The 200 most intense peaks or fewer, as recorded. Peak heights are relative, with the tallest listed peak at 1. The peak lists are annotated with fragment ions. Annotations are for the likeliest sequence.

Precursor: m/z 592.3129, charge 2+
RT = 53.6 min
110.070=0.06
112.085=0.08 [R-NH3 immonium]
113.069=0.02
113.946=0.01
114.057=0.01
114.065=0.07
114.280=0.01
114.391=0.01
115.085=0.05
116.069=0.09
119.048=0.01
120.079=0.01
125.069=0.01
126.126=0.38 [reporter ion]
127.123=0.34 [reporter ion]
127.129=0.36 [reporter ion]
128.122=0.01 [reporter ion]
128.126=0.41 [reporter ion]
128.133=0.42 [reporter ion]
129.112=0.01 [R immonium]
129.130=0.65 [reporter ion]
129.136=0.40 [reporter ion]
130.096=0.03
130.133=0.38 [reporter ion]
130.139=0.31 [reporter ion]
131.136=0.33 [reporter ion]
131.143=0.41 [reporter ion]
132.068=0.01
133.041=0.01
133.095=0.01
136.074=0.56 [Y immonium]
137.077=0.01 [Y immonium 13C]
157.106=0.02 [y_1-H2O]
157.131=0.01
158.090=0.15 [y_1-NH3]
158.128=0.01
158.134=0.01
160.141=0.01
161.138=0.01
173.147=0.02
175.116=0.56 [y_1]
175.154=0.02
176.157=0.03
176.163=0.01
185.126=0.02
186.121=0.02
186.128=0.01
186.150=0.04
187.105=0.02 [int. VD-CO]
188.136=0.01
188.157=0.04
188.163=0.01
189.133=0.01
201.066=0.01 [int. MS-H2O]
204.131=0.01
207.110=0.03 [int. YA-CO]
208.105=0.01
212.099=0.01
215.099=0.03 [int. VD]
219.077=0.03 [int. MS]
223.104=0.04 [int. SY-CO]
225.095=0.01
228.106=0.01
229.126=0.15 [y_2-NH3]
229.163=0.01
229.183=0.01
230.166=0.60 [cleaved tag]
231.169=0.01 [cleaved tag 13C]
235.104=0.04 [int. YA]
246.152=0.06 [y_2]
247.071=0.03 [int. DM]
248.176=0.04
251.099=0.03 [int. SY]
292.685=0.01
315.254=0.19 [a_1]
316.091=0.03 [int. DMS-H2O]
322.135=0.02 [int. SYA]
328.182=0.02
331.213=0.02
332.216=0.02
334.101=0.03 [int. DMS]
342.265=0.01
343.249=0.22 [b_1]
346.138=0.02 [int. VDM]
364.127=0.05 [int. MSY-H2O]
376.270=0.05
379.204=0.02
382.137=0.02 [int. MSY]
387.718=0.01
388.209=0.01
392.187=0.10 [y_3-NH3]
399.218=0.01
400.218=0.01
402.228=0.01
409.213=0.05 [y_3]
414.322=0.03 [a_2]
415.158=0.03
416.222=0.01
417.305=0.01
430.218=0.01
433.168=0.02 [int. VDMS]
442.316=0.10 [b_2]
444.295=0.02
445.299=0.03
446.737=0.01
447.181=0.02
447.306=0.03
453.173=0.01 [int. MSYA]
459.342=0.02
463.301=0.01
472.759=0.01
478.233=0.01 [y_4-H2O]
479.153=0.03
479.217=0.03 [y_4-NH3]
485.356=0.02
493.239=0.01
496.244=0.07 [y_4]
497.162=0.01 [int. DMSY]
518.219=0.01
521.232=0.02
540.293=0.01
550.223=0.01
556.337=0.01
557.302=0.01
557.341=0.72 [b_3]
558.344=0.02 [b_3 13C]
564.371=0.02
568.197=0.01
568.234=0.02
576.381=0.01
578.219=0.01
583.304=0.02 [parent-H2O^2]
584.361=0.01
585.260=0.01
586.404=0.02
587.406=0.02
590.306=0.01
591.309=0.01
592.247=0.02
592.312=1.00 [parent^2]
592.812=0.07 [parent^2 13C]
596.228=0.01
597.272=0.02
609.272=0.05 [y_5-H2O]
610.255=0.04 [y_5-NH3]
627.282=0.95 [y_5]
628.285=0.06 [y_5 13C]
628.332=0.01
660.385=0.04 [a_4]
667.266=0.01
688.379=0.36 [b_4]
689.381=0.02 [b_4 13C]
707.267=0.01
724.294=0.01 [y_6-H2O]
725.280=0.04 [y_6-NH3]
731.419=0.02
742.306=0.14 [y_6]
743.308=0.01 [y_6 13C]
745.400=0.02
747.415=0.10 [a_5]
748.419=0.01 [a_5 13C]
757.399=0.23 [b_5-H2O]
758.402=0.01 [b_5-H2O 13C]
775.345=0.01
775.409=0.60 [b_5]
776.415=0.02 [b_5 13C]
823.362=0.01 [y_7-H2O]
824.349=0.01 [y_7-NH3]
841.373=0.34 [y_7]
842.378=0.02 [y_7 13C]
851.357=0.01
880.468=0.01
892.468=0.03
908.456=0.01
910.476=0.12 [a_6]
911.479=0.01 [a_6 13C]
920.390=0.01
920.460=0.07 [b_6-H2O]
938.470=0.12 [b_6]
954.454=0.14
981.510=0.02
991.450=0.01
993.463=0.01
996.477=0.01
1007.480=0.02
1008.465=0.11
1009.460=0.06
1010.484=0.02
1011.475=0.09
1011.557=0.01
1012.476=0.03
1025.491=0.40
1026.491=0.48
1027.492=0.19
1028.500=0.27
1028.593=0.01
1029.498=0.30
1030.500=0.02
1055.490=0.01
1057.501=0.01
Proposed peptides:
#1 (tmt)-IVDMSYAR (very strong)
Elemental formula: C49[13C]4H87N12[15N]O15S | Theoretical neutral mass: 1182.6270 Da | Precursor mass error: -13.3 ppm | Explained intensity: 77% | Source protein: Prostaglandin reductase-3 (Ptgr3, Q8BGC4) | Organism: Mus musculus | Specificity: one end was not made by the enzyme | Residues whose order the peaks leave open: none

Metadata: Origin (species): Mus musculus. Experimental condition: run type: fraction series; material: striatum; mixed conditions: vehicle + L-dopa and sitagliptin + L-dopa; fraction: fraction 01. The proteins were cleaved with trypsin. MS2 spectra: HCD, acquired on Orbitrap Exploris 240.